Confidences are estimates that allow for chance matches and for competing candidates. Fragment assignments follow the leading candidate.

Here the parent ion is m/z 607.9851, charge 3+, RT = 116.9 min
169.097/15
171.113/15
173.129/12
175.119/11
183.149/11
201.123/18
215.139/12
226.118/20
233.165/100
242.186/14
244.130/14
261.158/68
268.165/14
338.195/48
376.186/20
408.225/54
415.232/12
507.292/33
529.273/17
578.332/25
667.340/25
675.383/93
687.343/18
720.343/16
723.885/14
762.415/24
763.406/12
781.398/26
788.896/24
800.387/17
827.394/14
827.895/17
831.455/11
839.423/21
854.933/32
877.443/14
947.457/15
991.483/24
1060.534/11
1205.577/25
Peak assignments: 169.097 -> PA internal | 171.113 -> AV internal | 233.165 -> a2 | 242.186 -> LK internal | 244.130 -> y2-NH3 | 261.158 -> b2 | 268.165 -> PAV internal | 338.195 -> y6(2+) | 376.186 -> b3 | 408.225 -> y3 | 415.232 -> PAVF internal | 507.292 -> y4 | 578.332 -> y5 | 667.340 -> y12(2+) | 675.383 -> y6 | 723.885 -> y13(2+) | 762.415 -> y7 | 781.398 -> b14(2+) | 831.455 -> b7 | 854.933 -> y15(2+) | 877.443 -> y8 | 991.483 -> y9 | 1060.534 -> b9 | 1205.577 -> y11
Sequences that fit:
* IFDLKDVNDSPAVFNK: firm
Modifications: none
Chemical formula: C83H128N20O26
Calculated mass: 1820.9309 Da
Bond coverage: 13 of 15
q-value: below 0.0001
Protein: Glutamate--tRNA ligase (gltX, O67271)
Residues: 292-307
Protein's organism: Aquifex aeolicus
Order not fixed by the main ion series: D6-V7, N15-K16

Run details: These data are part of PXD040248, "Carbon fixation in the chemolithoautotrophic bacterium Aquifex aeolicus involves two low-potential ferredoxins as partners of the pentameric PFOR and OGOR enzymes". Source species: Aquifex aeolicus. Recorded for this sample: strain: VF5; material: cells; medium: SME mineral medium with H2/CO2 and thiosulfate; time: late exponential phase; extract: soluble fraction. Protease used: trypsin. Which instrument and fragmentation? Q Exactive and HCD.